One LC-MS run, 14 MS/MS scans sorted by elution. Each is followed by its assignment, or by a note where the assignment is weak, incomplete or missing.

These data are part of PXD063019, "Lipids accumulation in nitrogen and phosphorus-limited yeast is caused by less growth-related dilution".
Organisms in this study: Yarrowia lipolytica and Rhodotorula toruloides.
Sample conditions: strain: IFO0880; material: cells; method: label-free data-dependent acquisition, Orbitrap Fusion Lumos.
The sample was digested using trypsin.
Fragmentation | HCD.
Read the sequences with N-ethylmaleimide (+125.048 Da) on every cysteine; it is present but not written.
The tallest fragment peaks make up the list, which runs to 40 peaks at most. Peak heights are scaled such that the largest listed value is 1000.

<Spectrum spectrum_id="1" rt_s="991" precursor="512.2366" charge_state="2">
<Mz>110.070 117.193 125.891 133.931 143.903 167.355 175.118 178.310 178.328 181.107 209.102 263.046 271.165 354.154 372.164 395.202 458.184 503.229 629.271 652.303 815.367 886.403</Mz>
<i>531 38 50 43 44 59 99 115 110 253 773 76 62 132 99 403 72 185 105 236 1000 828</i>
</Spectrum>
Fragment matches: y_1 at 175.12, y_3 at 395.20, y_6 at 652.30, y_7 at 815.37, y_8 at 886.40, b_2 at 209.10, b_3 at 372.16, b_6 at 629.27, b_3-H2O at 354.15, a_2 at 181.11, precursor-H2O^2 at 503.23, H immonium at 110.07
Shortlist:
- HAYAADYGR, probability 80%

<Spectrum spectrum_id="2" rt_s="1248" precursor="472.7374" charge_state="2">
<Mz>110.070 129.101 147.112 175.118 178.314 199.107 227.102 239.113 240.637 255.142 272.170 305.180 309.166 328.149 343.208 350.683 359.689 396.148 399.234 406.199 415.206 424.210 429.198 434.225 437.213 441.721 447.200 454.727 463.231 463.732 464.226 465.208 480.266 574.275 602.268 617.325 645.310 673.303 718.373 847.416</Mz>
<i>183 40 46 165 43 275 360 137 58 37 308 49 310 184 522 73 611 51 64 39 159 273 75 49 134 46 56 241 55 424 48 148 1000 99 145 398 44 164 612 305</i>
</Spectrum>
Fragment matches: none made
Shortlist: not identified

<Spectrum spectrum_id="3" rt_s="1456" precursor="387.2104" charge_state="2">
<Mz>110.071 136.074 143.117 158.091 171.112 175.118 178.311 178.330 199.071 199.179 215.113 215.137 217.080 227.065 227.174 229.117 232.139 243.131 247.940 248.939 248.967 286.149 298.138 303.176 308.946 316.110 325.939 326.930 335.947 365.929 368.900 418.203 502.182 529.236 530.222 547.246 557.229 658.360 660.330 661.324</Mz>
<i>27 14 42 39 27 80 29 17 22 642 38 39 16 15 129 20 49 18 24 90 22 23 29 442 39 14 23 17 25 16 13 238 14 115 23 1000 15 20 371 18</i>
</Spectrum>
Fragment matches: y_1 at 175.12, y_2 at 232.14, y_3 at 303.18, y_4 at 418.20, y_5 at 547.25, y_6 at 660.33, b_2 at 227.17, y_1-NH3 at 158.09, y_2-NH3 at 215.11, y_3-NH3 at 286.15, y_5-H2O at 529.24, y_5-NH3 at 530.22, a_2 at 199.18, internal LE-CO at 215.14, internal LE at 243.13
Shortlist:
- LLEDAGR, probability 98%
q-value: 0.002
Order not fixed by the main ion series: none

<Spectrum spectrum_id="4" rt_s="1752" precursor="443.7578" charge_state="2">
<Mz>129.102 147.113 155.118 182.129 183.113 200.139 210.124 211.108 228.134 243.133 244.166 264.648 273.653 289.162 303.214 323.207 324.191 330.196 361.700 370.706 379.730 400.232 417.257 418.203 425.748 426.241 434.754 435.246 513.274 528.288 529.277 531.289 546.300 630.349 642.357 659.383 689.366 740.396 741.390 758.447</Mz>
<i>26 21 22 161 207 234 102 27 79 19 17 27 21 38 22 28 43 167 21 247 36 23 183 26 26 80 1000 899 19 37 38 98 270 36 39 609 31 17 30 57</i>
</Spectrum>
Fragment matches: y_1 at 147.11, y_3 at 417.26, y_4 at 546.30, y_4^2 at 273.65, y_5 at 659.38, y_5^2 at 330.20, y_6 at 758.45, y_6^2 at 379.73, b_2 at 228.13, b_6^2 at 370.71, y_1-H2O at 129.10, y_3-NH3 at 400.23, y_4-H2O at 528.29, y_4-NH3 at 529.28, y_4-H2O^2 at 264.65, y_5-NH3 at 642.36, b_2-H2O at 210.12, b_2-NH3 at 211.11, b_3-H2O at 323.21, b_3-NH3 at 324.19, b_6-H2O^2 at 361.70, a_2 at 200.14, precursor-H2O^2 at 434.75, precursor-NH3^2 at 435.25, internal LE at 243.13, internal LERN at 513.27
Shortlist:
- QVLERNK, probability 70%

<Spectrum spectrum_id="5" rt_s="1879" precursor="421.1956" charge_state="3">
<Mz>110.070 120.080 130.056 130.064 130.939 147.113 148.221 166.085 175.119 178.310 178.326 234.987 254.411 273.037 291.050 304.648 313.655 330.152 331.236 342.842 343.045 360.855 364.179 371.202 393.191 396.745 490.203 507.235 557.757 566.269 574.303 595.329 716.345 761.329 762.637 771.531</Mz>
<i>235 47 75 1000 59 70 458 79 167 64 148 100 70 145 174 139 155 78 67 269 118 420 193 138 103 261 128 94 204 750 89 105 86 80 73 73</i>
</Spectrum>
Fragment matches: none made
Shortlist: no peptide assigned

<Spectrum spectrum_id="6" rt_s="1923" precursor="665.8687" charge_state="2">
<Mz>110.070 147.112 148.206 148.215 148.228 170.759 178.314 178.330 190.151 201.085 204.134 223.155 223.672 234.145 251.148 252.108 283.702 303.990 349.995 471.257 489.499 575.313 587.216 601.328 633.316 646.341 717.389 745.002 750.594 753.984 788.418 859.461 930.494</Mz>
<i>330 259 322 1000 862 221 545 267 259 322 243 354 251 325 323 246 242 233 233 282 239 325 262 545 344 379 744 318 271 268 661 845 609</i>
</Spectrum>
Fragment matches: none made
Shortlist: unknown

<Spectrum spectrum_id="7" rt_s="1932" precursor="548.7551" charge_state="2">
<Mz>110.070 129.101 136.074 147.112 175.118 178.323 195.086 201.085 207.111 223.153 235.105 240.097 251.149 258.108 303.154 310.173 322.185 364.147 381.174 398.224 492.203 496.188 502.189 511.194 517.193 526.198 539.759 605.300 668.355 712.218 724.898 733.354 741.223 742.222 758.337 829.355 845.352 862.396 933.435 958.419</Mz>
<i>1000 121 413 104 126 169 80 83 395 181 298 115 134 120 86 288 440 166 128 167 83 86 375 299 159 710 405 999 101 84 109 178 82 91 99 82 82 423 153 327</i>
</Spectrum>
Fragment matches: y_1 at 175.12, y_2 at 322.19, y_5 at 605.30, y_5^2 at 303.15, y_6 at 733.35, y_7 at 862.40, y_8 at 933.44, b_2 at 235.11, b_3 at 364.15, b_4 at 492.20, a_2 at 207.11, internal AE at 201.09, internal EQ-H2O at 240.10, internal EQ at 258.11, Y immonium at 136.07
Shortlist:
- YAEQPADFR, probability 95%
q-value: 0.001
Order not fixed by the main ion series: P5-D7

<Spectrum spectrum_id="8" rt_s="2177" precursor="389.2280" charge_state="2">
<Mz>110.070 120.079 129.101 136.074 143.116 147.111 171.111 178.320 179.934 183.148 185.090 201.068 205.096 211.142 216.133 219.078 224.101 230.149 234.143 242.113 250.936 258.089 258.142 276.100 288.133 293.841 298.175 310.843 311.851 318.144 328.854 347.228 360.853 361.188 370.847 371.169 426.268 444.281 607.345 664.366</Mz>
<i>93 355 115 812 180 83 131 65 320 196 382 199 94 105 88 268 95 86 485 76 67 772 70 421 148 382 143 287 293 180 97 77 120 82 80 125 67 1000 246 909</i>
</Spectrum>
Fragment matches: y_1 at 147.11, y_2 at 234.14, y_3 at 347.23, y_4 at 444.28, y_5 at 607.35, y_6 at 664.37, b_2 at 171.11, y_1-H2O at 129.10, y_2-H2O at 216.13, y_4-H2O at 426.27, a_2 at 143.12, internal PI-CO at 183.15, internal PI at 211.14, internal PIS at 298.18, internal GYP at 318.14, Y immonium at 136.07
Shortlist:
- LGYPISK, probability 95%
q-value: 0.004
Order not fixed by the main ion series: none

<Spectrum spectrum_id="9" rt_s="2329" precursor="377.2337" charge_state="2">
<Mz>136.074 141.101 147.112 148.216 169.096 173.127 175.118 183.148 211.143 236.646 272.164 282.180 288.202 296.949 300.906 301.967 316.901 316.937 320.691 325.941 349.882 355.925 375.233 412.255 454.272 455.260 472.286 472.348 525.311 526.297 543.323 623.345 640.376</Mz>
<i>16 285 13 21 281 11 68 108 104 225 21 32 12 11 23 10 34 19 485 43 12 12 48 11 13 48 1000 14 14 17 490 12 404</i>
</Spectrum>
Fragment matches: y_1 at 175.12, y_2 at 288.20, y_3 at 375.23, y_4 at 472.29, y_4^2 at 236.65, y_5 at 543.32, y_5^2 at 272.16, y_6 at 640.38, y_6^2 at 320.69, b_2 at 211.14, b_3 at 282.18, y_4-H2O at 454.27, y_4-NH3 at 455.26, y_5-H2O at 525.31, y_5-NH3 at 526.30, y_6-NH3 at 623.35, a_2 at 183.15, internal PA-CO at 141.10, internal PA at 169.10
Shortlist:
- LPAPSLR, probability 95%
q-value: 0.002
Order not fixed by the main ion series: none

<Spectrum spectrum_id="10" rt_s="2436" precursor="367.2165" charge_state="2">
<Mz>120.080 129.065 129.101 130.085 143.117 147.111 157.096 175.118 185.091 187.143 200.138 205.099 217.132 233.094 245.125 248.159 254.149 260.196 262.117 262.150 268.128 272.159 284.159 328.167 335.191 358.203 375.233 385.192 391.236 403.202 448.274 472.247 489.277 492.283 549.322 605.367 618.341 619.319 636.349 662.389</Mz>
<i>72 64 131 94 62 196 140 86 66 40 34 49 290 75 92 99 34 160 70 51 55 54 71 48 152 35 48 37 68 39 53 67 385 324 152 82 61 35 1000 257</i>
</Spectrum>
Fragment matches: y_1 at 147.11, y_2 at 260.20, y_3 at 391.24, y_4 at 492.28, y_5 at 605.37, y_6 at 662.39, b_2 at 129.07, y_1-H2O at 129.10, y_1-NH3 at 130.09, internal GIT-H2O at 254.15, internal GIT at 272.16, internal GITM at 403.20
Shortlist:
- AGITMLK, probability 95%
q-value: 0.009
Order not fixed by the main ion series: none

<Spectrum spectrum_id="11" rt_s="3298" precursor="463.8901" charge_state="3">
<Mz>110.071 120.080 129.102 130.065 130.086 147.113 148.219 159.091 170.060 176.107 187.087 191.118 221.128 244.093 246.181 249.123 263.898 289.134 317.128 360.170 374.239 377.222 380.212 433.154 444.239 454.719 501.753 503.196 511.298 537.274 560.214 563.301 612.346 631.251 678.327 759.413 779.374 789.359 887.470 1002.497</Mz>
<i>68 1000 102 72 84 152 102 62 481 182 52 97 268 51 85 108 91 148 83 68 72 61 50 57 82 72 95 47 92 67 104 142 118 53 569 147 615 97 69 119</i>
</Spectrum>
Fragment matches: none made
Shortlist: unidentified

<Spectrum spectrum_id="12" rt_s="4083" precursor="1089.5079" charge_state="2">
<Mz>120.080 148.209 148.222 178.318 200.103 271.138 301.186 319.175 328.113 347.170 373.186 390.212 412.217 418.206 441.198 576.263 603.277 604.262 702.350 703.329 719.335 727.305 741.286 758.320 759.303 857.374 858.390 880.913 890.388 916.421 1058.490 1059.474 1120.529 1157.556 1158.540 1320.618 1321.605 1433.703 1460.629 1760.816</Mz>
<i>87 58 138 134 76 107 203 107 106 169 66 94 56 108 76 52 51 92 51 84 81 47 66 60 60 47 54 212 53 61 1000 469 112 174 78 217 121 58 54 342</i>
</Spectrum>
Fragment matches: none made
Shortlist: no peptide assigned

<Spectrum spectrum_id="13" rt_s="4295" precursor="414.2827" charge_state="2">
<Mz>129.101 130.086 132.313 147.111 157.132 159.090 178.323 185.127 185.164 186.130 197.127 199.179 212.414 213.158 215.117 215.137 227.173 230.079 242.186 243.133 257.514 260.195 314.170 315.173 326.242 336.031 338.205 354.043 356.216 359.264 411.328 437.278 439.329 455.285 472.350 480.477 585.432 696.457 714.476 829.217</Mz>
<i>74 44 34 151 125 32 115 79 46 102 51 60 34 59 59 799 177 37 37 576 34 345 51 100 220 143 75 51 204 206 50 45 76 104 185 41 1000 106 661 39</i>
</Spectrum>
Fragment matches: y_1 at 147.11, y_2 at 260.20, y_3 at 359.26, y_4 at 472.35, y_5 at 585.43, y_6 at 714.48, b_2 at 243.13, b_3 at 356.22, y_1-H2O at 129.10, y_1-NH3 at 130.09, y_2-H2O at 242.19, y_6-H2O at 696.46, b_3-H2O at 338.21, a_2 at 215.14, internal LV-CO at 185.16, internal LL-CO at 199.18, internal LV at 213.16, internal LL at 227.17, internal LLV at 326.24, internal LLVL at 439.33, internal ELLV at 455.29
Shortlist:
- LELLVLK, probability 98%
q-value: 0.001
Order not fixed by the main ion series: none

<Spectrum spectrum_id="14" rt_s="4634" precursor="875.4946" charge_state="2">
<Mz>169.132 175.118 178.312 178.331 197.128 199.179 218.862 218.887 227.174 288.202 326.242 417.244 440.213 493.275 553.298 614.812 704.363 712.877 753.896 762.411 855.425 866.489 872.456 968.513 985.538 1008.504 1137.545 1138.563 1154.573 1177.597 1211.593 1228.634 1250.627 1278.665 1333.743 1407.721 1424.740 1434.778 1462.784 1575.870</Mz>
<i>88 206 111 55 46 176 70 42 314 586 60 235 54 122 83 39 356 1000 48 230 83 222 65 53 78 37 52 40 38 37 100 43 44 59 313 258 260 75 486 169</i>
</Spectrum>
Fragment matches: none made
Shortlist: not identified